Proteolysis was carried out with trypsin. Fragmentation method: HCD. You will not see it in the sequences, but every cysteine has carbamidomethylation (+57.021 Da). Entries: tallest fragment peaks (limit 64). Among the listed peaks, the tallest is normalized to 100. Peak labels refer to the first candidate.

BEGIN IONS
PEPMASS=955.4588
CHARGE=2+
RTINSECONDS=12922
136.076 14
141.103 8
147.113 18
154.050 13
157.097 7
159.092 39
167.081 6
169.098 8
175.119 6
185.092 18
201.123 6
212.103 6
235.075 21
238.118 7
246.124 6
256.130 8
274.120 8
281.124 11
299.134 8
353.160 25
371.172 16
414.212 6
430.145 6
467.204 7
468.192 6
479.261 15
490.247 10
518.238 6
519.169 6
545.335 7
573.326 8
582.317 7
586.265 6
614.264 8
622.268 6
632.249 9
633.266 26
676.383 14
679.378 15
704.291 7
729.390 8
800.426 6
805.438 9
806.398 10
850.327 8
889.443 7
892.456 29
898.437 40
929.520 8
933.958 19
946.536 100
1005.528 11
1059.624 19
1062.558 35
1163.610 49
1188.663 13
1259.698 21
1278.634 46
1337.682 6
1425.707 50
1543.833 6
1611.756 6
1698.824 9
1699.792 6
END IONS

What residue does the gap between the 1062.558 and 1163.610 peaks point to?
That is a gap of 101.052, so it matches threonine (T) (residue mass 101.048).

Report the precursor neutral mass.
1908.903 Da, obtained as 2 × (m/z − 1.00728).

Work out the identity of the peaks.
y1 +K (147.113); y4 +RLE (545.335); y5 +M (676.383); y7 +SE (892.456); y8 +L (1005.528); y9 +G (1062.558); y10 +T (1163.610); y10++ (582.317); y11 +D (1278.634); y12 +F (1425.707); y13++ +W (806.398); y14 +S (1698.824); y15++ +P (898.437); b2 +[+43.0058]-AP (212.103); b3 +S (299.134); y15-H2O++ (889.443); b3-H2O (281.124); b4-H2O (467.204); b5-H2O (614.264); internal-PS-CO (157.097); internal-PS-H2O (167.081); internal-PS (185.092); internal-LS (201.123); internal-SW-CO (246.124); internal-SW (274.120); internal-PSW-H2O (353.160); internal-PSW (371.172); internal-PSWF (518.238); internal-PSWFD (633.266); immonium W (159.092)

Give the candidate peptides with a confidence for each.
[+43.0058]-APSWFDTGLSEMRLEK, 0.99

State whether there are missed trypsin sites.
Yes, 1: after R13.

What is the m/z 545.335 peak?
m/z 545.335: y4, the last 4 residues (RLEK), charge 1+.

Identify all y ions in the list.
y1, y4, y5, y7, y8, y9, y10, y11, y12, y13, y14 and y15.

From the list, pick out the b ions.
b2 and b3.